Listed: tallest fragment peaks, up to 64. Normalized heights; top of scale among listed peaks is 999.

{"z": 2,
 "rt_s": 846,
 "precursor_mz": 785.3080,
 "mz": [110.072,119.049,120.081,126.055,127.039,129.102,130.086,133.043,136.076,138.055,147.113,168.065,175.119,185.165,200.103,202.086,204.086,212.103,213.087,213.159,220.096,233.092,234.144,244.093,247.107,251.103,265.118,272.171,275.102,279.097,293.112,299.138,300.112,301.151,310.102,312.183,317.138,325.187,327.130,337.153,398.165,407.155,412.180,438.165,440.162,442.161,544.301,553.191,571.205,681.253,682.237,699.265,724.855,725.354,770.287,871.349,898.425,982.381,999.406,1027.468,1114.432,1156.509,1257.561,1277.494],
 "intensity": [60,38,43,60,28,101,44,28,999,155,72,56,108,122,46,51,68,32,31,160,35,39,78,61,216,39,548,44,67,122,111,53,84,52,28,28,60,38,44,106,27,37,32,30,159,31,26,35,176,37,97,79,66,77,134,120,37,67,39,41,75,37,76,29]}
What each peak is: 147.113 [y1], 234.144 [y2], 337.153 [y3], 440.162 [y4], 1114.432 [y10], 1277.494 [y11], 293.112 [b2], 571.205 [b4], 699.265 [b5], 871.349 [b7], 999.406 [b8], 129.102 [y1-H2O], 130.086 [y1-NH3], 275.102 [b2-H2O], 438.165 [b3-H2O], 553.191 [b4-H2O], 681.253 [b5-H2O], 682.237 [b5-NH3], 982.381 [b8-NH3], 265.118 [a2], 200.103 [int. AQ], 244.093 [int. DQ], 251.103 [int. YD-CO], 279.097 [int. YD], 301.151 [int. QTA], 407.155 [int. YDQ], 442.161 [int. YYD], 136.076 [imm Y]
Plausible peptides:
#1 EYYDQTAQMCCSK	very strong, 99%
Mods: none; Monoisotopic mass: 1568.5946 Da; Intensity explained: 60%; Protein: Tumor necrosis factor receptor superfamily member 1B (TNFRSF1B, P20333); Organism: Homo sapiens; Measured neutral mass: 1568.601 Da

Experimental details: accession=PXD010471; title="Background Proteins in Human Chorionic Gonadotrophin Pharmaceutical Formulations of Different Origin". The sample was taken from Homo sapiens. For digestion, trypsin was used. Mass spectrometer Q Exactive, fragmentation HCD.